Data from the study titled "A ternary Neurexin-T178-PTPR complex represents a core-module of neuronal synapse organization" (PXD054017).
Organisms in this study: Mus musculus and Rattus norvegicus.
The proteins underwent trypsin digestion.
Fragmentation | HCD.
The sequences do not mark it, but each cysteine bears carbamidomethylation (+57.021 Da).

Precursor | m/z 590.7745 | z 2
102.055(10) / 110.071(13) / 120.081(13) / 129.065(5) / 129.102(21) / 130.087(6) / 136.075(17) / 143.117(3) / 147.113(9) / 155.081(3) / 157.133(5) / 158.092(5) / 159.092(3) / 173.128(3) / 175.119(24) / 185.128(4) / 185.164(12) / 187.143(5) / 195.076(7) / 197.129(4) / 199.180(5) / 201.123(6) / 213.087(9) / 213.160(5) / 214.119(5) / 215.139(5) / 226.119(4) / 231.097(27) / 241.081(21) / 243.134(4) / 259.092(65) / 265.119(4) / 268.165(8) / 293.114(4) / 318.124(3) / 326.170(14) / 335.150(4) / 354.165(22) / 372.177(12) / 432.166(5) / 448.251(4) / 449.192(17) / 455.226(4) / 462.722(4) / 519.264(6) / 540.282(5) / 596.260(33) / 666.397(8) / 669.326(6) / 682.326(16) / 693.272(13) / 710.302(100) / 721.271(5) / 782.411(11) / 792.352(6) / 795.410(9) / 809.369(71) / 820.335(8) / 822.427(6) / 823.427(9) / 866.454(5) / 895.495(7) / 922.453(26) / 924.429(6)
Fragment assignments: y1 +R = 175.119 | y2 +C = 335.150 | y3 +N = 449.192 | y4 +F = 596.260 | y5 +N = 710.302 | y6 +V = 809.369 | y7 +I = 922.453 | b2 +EE = 259.092 | b3 +I = 372.177 | y1-NH3 = 158.092 | y2-NH3 = 318.124 | y3-NH3 = 432.166 | y5-NH3 = 693.272 | y6-NH3 = 792.352 | b2-H2O = 241.081 | b3-H2O = 354.165 | a1 = 102.055 | a2 = 231.097 | internal-IV-CO = 185.164 | internal-IV = 213.160 | internal-VN = 214.119 | internal-EI-CO = 215.139 | internal-EI = 243.134 | imm(F) = 120.081
Sequences that fit:
- EEIVNFNCR (99%)
Chemical formula: C49H77N15O17S
Mass error: +0.2 ppm
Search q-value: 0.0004